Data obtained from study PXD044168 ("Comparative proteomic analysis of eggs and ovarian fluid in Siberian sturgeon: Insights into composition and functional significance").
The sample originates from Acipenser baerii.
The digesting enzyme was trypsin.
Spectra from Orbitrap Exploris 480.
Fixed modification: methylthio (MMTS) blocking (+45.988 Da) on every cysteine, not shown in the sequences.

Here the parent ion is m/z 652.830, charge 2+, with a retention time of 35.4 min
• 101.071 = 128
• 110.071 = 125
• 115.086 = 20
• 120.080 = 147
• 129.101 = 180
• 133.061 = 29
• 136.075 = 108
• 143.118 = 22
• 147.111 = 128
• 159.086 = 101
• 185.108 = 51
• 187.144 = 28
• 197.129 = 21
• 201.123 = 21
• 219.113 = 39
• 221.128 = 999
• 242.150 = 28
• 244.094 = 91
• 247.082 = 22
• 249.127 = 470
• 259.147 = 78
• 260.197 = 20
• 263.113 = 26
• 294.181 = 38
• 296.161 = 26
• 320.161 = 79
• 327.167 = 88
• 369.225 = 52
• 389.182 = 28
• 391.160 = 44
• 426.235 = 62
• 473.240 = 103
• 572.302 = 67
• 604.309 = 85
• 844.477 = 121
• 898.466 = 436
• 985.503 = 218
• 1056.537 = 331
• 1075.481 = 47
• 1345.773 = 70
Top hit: TFASPTQVYYK
Reliability: 99%
Mods: none
Calculated monoisotopic mass: 1303.6449 Da
Matched intensity: 76%
Cleavages seen: 6 of 10
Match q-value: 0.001
Source protein: ATP synthase F(1) complex subunit delta, mitochondrial (ATP5F1D, A0AAD8FTA5)
Measured neutral mass: 1303.645 Da
Termini: one end was not made by the enzyme
Order taken from the database: T1-F2, P5-Q7
Marked peaks:
• 101.071 = 128 [imm Q]
• 110.071 = 125 [?]
• 115.086 = 20 [?]
• 120.080 = 147 [imm F]
• 129.101 = 180 [y1-H2O]
• 133.061 = 29 [?]
• 136.075 = 108 [imm Y]
• 143.118 = 22 [?]
• 147.111 = 128 [y1]
• 159.086 = 101 [?]
• 185.108 = 51 [?]
• 187.144 = 28 [?]
• 197.129 = 21 [?]
• 201.123 = 21 [?]
• 219.113 = 39 [internal FA]
• 221.128 = 999 [a2]
• 242.150 = 28 [?]
• 244.094 = 91 [?]
• 247.082 = 22 [?]
• 249.127 = 470 [b2]
• 259.147 = 78 [?]
• 260.197 = 20 [?]
• 263.113 = 26 [?]
• 294.181 = 38 [?]
• 296.161 = 26 [?]
• 320.161 = 79 [b3]
• 327.167 = 88 [internal PTQ]
• 369.225 = 52 [?]
• 389.182 = 28 [b4-H2O]
• 391.160 = 44 [?]
• 426.235 = 62 [internal PTQV]
• 473.240 = 103 [y3]
• 572.302 = 67 [y4]
• 604.309 = 85 [?]
• 844.477 = 121 [?]
• 898.466 = 436 [y7]
• 985.503 = 218 [y8]
• 1056.537 = 331 [y9]
• 1075.481 = 47 [?]
• 1345.773 = 70 [?]